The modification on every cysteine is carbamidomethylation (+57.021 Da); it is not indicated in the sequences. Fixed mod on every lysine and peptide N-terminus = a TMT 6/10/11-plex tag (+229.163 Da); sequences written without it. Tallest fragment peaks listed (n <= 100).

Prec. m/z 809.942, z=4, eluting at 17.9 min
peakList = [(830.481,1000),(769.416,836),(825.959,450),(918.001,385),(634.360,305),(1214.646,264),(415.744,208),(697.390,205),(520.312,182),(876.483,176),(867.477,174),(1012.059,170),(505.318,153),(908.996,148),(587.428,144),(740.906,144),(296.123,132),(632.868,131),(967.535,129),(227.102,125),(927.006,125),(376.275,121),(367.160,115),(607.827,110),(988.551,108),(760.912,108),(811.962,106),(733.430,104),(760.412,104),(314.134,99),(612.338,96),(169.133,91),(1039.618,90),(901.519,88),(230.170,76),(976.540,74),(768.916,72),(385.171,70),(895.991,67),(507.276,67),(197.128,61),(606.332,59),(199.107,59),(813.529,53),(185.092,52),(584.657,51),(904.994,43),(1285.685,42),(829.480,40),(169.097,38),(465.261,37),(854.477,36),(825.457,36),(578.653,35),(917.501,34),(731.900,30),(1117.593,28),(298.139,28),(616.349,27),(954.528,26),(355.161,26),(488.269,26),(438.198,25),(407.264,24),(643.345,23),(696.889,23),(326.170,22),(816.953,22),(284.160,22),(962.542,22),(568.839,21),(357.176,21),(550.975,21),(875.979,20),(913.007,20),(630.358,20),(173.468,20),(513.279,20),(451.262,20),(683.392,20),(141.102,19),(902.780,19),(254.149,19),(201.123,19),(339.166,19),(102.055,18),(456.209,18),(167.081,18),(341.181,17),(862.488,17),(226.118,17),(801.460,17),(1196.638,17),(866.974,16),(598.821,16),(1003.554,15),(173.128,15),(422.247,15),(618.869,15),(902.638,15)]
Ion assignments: [(376.275, "y1 +K"), (505.318, "y2 +E"), (634.360, "y3 +E"), (733.430, "y4 +V"), (830.481, "y5 +P"), (415.744, "y5^2"), (901.519, "y6 +A"), (451.262, "y6^2"), (988.551, "y7 +S"), (1117.593, "y8 +E"), (1214.646, "y9 +P"), (607.827, "y9^2"), (1285.685, "y10 +A"), (643.345, "y10^2"), (587.428, "b1 +K"), (813.529, "b3 +PE"), (407.264, "b3^2"), (1039.618, "b5 +PE"), (520.312, "b5^2"), (568.839, "b6^2 +P"), (632.868, "b7^2 +Q"), (697.390, "b8^2 +E"), (740.906, "b9^2 +S"), (769.416, "b10^2 +G"), (825.959, "b11^2 +I"), (876.483, "b12^2 +T"), (927.006, "b13^2 +T"), (976.540, "b14^2 +V"), (1012.059, "b15^2 +A"), (616.349, "y3-18"), (1196.638, "y9-18"), (598.821, "y9-18^2"), (731.900, "b9-18^2"), (760.412, "b10-18^2"), (816.953, "b11-18^2"), (867.477, "b12-18^2"), (918.001, "b13-18^2"), (967.535, "b14-18^2"), (1003.554, "b15-17^2"), (141.102, "internal AP-28"), (169.097, "internal AP"), (169.133, "internal PV-28"), (173.128, "internal TV-28"), (197.128, "internal PV"), (199.107, "internal PE-28"), (201.123, "internal TV"), (226.118, "internal PQ"), (227.102, "internal PE"), (296.123, "internal PES-18"), (298.139, "internal APE"), (314.134, "internal PES"), (326.170, "internal PVE"), (355.161, "internal EPQ"), (385.171, "internal APES"), (102.055, "imm E"), (230.170, "whole tag"), (760.912, "b10-18^2+i")]
Possible sequences:
1. KPEPEPQESGITTVAPESAPVEEK, 99%
Formula: C134[13C]12H237N30[15N]3O48
Intensity explained: 82%
Bond coverage: 21 of 23
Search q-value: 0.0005
From protein: PH domain-containing protein (CTHT_0043960, G0S8Z2)
Measured neutral mass: 3235.739 Da
Order taken from the database: P2-E3, P4-E5

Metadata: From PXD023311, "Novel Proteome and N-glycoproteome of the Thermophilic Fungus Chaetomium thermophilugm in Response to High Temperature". Taxon: Thermochaetoides thermophila. Proteolysis was carried out with trypsin. Fragmentation: HCD; instrument: Q Exactive Plus.